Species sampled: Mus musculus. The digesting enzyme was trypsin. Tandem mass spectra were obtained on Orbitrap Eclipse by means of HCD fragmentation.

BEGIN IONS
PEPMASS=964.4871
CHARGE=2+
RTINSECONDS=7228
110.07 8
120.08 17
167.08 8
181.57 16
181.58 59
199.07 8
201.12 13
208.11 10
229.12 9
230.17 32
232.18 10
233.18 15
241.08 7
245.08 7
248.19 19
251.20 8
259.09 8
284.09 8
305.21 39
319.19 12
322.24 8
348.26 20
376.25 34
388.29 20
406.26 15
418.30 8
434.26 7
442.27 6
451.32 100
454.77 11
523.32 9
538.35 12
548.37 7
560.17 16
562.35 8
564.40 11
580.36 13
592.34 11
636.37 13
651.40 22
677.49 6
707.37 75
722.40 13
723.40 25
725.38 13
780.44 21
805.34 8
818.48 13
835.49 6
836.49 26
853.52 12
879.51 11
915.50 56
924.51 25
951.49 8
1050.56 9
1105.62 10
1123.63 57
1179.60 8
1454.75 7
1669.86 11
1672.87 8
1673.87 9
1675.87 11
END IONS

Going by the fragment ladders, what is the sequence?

Neutral precursor mass: 1926.960 Da, from m/z 964.4871 at charge 2+.

Take water plus a proton (19.018) as the start and read the y series from the C-terminus:
y1 451.32: +432.30 = K(+304.21)
y2 580.36: +129.04 = E
y3 651.40: +71.04 = A
y4 780.44: +129.04 = E
y5 879.51: +99.07 = V
y7 1123.63: +244.12 = a gap that may be F + P, or L/I + M (this step gives no order)
Subtracting the last y ion from MH+: 804.34 = unidentified residues

From the N-terminus, the b series, with one proton (1.007) as its origin:
b1 376.25: +375.24 = A with the terminal +304.21
b2 523.32: +147.07 = F
b? 805.34: +282.02 = unidentified residues

The steps fix (tmtpro)-AF<gap 282.02><gap 244.12>VEAEK(tmtpro), where a mass stands for residues that they leave open.

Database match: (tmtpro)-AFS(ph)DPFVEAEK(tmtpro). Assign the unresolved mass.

282.02 Da is S(ph)D, whose residues add up to 282.025.
244.12 Da is PF, whose residues add up to 244.121.
The whole peptide comes to 1926.963 Da, against 1926.960 measured.

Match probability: 99%
Fragment annotation: 120.08 (F immonium); 201.12 (internal-VE-CO); 229.12 (internal-VE); 305.21 (tag ion); 348.26 (a1); 376.25 (b1); 451.32 (y1); 523.32 (b2); 562.35 (y2-H2O); 580.36 (y2); 592.34 (b3-H3PO4); 651.40 (y3); 707.37 (b4-H3PO4); 780.44 (y4); 805.34 (b4); 879.51 (y5); 915.50 (parent-H3PO4^2+); 951.49 (b6-H3PO4); 1050.56 (b7-H3PO4); 1105.62 (y7-H2O); 1123.63 (y7); 1179.60 (b8-H3PO4); 1454.75 (y10-H3PO4)